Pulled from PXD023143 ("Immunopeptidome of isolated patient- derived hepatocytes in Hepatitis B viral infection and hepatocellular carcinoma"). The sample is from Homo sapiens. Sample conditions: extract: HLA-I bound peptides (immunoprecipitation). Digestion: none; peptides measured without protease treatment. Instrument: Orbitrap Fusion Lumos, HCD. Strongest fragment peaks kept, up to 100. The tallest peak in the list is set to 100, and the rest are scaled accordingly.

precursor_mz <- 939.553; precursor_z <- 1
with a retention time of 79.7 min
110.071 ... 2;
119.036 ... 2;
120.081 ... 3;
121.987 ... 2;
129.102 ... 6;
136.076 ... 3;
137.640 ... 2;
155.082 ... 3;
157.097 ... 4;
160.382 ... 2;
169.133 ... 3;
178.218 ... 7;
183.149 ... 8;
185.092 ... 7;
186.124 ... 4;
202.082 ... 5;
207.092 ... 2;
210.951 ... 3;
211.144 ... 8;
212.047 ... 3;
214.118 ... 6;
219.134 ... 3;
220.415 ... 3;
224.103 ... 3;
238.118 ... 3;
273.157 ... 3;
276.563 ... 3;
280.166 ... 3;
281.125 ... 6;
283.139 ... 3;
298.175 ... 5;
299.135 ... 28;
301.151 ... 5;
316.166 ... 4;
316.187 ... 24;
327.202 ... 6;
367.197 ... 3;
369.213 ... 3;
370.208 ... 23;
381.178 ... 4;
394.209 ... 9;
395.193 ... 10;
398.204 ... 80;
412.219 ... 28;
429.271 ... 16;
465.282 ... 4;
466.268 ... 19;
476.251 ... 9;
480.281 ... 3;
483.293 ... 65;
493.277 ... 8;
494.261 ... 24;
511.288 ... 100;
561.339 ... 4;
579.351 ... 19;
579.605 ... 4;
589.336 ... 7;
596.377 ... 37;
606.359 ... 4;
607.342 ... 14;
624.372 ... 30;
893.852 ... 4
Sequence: LPSNVLPSL - almost certain, 99%
Molecular formula: C43H74N10O13
Backbone bonds with an ion: 6 of 8
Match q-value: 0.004
Species: Homo sapiens
Residues whose order the peaks leave open: L1-P2, S8-L9
Fragment ions:
int PS-CO	157.097
a2	183.149
int PS	185.092
int NV-CO	186.124
int SN	202.082
b2	211.144
int NV	214.118
y2	219.134
int PSN-H2O	281.125
int SNV-H2O	283.139
b3	298.175
int PSN	299.135
int SNV	301.151
y3	316.187
int NVL	327.202
b4-H2O	394.209
b4-NH3	395.193
int PSNV	398.204
b4	412.219
y4	429.271
a5	483.293
b5-H2O	493.277
b5-NH3	494.261
b5	511.288
a6	596.377
b6-H2O	606.359
b6-NH3	607.342
b6	624.372